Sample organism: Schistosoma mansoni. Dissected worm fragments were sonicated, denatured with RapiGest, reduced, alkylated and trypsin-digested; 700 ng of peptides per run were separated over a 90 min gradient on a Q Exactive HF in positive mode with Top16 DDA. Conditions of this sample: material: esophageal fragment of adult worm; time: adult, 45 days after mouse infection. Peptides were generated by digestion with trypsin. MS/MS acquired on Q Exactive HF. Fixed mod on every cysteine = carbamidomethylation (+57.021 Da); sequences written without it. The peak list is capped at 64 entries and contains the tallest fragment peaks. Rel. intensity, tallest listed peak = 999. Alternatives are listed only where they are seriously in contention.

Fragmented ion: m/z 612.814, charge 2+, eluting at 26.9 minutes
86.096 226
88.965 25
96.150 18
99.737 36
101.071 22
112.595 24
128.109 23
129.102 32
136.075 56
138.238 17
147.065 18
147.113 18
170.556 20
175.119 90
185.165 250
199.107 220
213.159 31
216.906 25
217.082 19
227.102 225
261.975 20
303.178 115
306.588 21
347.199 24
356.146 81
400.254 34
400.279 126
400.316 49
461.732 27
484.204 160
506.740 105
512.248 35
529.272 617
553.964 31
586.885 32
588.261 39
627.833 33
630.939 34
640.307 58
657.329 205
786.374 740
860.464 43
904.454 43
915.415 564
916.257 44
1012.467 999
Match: LVPEEQPEQR (confident, 99%)
Modified residues: none | Molecular formula: C52H85N15O19 | Calculated mass: 1223.6146 Da | Source protein: Putative methionyl-tRNA synthetase (G4V705) | Measured neutral mass: 1223.613 Da | Order not fixed by the main ion series: L1-V2, P7-E8
Fragment assignments:
* 86.096 = L/I immonium
* 101.071 = Q immonium
* 175.119 = y1
* 185.165 = a2
* 199.107 = int(PE-CO)
* 213.159 = b2
* 227.102 = int(PE)
* 303.178 = y2
* 356.146 = int(PEE)
* 484.204 = int(PEEQ)
* 506.740 = y8^2
* 512.248 = y4-NH3
* 529.272 = y4
* 640.307 = y5-NH3
* 657.329 = y5
* 786.374 = y6
* 915.415 = y7
* 1012.467 = y8